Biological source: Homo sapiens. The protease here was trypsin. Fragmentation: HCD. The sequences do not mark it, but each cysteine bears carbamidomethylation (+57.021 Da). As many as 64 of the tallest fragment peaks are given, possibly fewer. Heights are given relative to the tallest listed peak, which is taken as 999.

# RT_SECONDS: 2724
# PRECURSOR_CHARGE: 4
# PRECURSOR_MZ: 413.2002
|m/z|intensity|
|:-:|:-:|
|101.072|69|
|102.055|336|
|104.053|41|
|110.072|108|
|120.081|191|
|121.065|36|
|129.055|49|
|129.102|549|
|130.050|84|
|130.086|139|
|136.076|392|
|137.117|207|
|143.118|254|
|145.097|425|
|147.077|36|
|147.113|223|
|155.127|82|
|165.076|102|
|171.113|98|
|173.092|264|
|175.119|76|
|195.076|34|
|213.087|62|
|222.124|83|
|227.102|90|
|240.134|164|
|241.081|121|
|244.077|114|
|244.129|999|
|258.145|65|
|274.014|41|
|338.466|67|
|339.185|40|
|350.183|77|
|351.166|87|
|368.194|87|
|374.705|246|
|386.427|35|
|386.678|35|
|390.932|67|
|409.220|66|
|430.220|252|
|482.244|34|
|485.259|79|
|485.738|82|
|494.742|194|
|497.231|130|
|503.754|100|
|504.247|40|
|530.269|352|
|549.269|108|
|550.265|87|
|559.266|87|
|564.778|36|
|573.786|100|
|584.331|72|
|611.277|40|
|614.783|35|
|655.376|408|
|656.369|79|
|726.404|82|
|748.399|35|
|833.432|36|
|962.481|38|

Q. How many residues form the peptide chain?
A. It has 13 residues.

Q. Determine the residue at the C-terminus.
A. Lysine, written K.

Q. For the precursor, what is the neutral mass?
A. 1648.772 Da, calculated as (m/z − 1.00728) × 4.

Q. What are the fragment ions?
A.
101.072,imm Q
102.055,a1
121.065,b2-NH3 2+
129.102,y1-H2O
130.086,y1-NH3
147.113,y1
240.134,b2-H2O
258.145,b2
339.185,y5 2+
368.194,b3-H2O
374.705,y6 2+
430.220,y7-H2O 2+
494.742,y8-H2O 2+
497.231,b4-H2O
503.754,y8 2+
549.269,y4
559.266,y9-H2O 2+
748.399,y6

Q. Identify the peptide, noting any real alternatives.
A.
1) EKQEEEEAKCLEK (firm)

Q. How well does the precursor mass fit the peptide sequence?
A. The calculated value is m/z 413.1976, and the resulting error is +6.2 ppm.

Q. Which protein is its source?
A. E3 ubiquitin-protein ligase HUWE1 (HUWE1, Q7Z6Z7), residues 1412 to 1424.

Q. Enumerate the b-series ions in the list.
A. b2.

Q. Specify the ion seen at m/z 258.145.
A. That's b2 at m/z 258.145, in other words the first 2 residues (EK), charge 1+.